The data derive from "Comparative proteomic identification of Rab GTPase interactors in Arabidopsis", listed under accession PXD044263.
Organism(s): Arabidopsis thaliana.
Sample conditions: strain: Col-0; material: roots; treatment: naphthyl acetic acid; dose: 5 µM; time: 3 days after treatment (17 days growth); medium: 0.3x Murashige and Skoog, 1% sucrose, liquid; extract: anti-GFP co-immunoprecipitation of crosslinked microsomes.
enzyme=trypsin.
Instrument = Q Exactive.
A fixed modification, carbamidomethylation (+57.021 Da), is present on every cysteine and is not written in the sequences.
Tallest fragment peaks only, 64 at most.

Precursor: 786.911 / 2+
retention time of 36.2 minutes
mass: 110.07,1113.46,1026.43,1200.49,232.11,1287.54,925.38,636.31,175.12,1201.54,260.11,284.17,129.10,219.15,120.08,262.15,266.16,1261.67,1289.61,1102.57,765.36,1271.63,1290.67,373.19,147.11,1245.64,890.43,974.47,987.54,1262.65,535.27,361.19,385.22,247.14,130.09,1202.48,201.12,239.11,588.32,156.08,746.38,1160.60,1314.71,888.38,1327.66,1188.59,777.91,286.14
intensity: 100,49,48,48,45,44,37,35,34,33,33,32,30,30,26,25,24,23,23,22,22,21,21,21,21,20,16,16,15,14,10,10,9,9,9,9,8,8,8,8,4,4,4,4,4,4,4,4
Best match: VFNVENRDTLTHK 99%
Formula: C68H109N21O22 | Monoisotopic mass: 1571.8056 Da | Intensity explained: 33% | Backbone bonds with an ion: 6 of 12 | Neutral mass: 1571.807 Da | Stretches of unproven order: V1-F2, V4-D8, T9-L10
Matched peaks: [(110.07, "immonium H"), (120.08, "immonium F"), (129.10, "y1-H2O+"), (130.09, "y1-NH3+"), (147.11, "y1+"), (219.15, "a2+"), (247.14, "b2+"), (266.16, "y2-H2O+"), (284.17, "y2+"), (361.19, "b3+"), (385.22, "y3+"), (777.91, "parent-H2O++"), (974.47, "b8+"), (1271.63, "b11-H2O+")]
Apparently also in the isolation window: GDISSSTCETCISR (2+, m/z 786.84): y1+ 175.12, y2+ 262.15, b3+ 286.14, y4+ 535.27, y5+ 636.31, y6+ 765.36, y7+ 925.38, y8+ 1026.43, y10+ 1200.49, y11+ 1287.54